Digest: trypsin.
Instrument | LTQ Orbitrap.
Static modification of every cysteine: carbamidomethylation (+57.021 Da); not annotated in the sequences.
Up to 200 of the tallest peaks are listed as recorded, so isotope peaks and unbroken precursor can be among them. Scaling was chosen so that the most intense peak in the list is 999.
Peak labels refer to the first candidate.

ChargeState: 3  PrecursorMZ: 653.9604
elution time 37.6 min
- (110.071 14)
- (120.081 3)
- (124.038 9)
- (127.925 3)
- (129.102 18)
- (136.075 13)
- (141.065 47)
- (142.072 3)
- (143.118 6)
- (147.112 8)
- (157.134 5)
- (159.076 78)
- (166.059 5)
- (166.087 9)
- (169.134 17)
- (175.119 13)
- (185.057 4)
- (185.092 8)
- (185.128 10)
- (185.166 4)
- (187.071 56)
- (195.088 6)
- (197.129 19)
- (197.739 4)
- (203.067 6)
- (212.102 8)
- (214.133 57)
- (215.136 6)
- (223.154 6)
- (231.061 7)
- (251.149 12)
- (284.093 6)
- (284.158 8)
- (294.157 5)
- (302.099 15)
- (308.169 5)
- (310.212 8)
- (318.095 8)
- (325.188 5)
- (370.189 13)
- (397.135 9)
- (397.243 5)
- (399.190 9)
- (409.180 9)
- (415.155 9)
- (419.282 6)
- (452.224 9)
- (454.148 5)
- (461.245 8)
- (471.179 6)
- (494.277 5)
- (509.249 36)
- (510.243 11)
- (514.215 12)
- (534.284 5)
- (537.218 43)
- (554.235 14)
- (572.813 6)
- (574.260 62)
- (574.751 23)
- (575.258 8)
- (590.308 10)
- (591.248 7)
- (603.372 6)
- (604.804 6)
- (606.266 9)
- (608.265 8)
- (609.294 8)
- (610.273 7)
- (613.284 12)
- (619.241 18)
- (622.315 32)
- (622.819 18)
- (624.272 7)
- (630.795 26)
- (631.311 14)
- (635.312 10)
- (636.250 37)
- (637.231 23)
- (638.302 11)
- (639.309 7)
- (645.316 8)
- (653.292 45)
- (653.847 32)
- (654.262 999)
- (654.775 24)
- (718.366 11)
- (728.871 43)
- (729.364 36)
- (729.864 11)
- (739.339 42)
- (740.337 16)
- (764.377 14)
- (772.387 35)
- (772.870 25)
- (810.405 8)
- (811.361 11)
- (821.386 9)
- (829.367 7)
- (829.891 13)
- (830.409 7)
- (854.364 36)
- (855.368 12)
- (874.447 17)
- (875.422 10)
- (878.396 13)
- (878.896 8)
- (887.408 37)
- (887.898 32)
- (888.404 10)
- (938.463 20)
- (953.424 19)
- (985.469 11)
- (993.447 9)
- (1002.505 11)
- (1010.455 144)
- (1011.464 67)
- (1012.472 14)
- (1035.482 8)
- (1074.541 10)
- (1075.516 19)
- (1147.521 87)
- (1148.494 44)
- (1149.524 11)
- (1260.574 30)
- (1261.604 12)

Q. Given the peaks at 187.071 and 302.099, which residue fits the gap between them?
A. The distance between the peaks is 115.028, which fits the residue mass of aspartate (D), 115.027.

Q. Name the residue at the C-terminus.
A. R, arginine.

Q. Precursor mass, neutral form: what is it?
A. 1958.859 Da; that is (m/z − 1.00728) times 3.

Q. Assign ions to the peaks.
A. y1 (175.119); y3 (452.224); y4 (509.249); y6 (739.339); y7 (854.364); y8 (953.424); y9 (1010.455); y10 (1147.521); y10 2+ (574.260); y11 2+ (630.795); y13 2+ (728.871); y14 2+ (772.387); y15 2+ (829.891); y16 2+ (887.408); b2 (187.071); b3 (302.099); y15-NH3 2+ (821.386); y16-H2O 2+ (878.396); b3-H2O (284.093); a2 (159.076); int. PV-CO (169.134); int. DS-H2O (185.057); int. SP (185.092); int. HG (195.088); int. PV (197.129); int. DS (203.067); int. LH-CO (223.154); int. DD (231.061); int. LH (251.149); int. HGV (294.157); int. PVL (310.212); int. DDS (318.095); int. SPVL (397.243); int. DSPV (399.190); int. HGVD (409.180); H immonium (110.071); Y immonium (136.075); y6 M+1 (740.337); y7 M+1 (855.368); y16-H2O 2+ M+1 (878.896); y9 M+1 (1011.464); y9 M+2 (1012.472)

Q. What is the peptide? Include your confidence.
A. GEDDSPVLHGVDTEGYNR [confident, 99%]

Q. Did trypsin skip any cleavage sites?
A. No site was missed.

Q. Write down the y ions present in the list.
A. y1, y3, y4, y6, y7, y8, y9, y10, y11, y13, y14, y15 and y16.